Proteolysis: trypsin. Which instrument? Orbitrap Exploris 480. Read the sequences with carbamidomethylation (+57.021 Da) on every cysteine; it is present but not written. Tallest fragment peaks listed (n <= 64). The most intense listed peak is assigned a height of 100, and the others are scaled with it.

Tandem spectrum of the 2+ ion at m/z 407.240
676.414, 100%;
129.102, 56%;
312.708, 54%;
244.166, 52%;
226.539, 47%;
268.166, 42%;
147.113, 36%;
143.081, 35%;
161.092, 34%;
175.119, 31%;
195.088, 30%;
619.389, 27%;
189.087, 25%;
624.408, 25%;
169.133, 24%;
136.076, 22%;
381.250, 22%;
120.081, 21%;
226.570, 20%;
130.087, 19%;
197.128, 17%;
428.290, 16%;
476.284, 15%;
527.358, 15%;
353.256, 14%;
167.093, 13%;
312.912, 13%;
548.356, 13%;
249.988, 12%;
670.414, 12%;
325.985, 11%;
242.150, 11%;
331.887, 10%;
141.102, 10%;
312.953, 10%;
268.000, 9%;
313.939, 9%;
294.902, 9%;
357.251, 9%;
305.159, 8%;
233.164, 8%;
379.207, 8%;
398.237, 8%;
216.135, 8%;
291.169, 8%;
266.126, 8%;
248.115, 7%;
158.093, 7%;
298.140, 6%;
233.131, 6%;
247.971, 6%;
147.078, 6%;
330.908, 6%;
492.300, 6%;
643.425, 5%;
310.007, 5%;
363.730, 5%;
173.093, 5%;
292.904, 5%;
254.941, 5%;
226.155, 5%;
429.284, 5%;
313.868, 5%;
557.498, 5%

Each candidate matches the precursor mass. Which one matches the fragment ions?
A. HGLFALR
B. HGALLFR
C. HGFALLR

Option B: HGALLFR. Tally of matched b and y ions: 4 for A, 7 for B and 4 for C.

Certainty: very strong, 99%
Explained peaks: {"120.081": "imm(F)", "158.093": "y1-NH3", "167.093": "a2", "175.119": "y1", "195.088": "b2", "242.150": "int. GAL", "248.115": "b3-H2O", "266.126": "b3", "305.159": "y2-NH3", "379.207": "b4", "398.237": "prec-H2O^2", "548.356": "y4", "619.389": "y5", "676.414": "y6"}
Likely interfering peptide: STPVALPK, charge 2, m/z 406.75; its peaks: y1 147.113, b2 189.087, y2 244.166, y3 357.251, y4 428.290, y5 527.358, y6 624.408